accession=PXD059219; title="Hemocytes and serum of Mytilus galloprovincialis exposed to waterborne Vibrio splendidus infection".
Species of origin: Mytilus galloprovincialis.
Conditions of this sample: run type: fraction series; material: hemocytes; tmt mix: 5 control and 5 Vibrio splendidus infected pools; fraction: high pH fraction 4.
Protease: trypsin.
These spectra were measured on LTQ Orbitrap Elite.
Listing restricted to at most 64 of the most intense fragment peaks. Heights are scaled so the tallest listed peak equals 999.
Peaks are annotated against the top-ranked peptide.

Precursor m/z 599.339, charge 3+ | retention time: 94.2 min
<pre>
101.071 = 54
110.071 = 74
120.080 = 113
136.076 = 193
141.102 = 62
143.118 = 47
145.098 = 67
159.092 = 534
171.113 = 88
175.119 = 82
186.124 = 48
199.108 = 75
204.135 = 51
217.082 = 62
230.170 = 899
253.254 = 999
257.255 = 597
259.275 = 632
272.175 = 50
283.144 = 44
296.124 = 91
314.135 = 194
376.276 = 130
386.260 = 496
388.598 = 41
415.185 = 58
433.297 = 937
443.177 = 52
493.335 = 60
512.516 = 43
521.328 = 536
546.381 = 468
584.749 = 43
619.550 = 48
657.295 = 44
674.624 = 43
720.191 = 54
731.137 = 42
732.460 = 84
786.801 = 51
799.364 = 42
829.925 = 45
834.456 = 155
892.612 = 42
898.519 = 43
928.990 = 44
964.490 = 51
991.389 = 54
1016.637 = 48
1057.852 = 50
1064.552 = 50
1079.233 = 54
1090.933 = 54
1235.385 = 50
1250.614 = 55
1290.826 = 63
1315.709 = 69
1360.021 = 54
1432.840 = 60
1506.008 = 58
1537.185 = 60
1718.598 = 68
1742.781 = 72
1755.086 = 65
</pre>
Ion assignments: 433.297 (y2), 230.170 (tag ion), 521.328 (b2), 159.092 (immonium W), 546.381 (y3), 314.135 (internal PTD), 136.076 (immonium Y), 834.456 (b5), 376.276 (y1), 296.124 (internal PTD-H2O), 732.460 (y4), 493.335 (a2), 1250.614 (b8), 443.177 (internal PTDE), 1064.552 (b7)
Top hit: YK[+229.1629]PTDETWIGK[+229.1629] (very strong, 99%)
Modified residues: a TMT 6/10/11-plex tag on K2 and a TMT 6/10/11-plex tag on K11
Molecular formula: C78[13C]8H132N16[15N]2O23
Monoisotopic mass: 1794.9922 Da
Share of listed intensity explained: 46%
Backbone bonds with an ion: 6 of 10
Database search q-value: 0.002
Protein: Uncharacterized protein (MGAL_10B015146, A0A8B6CXK0)
Residues: 361-371
Species: Mytilus galloprovincialis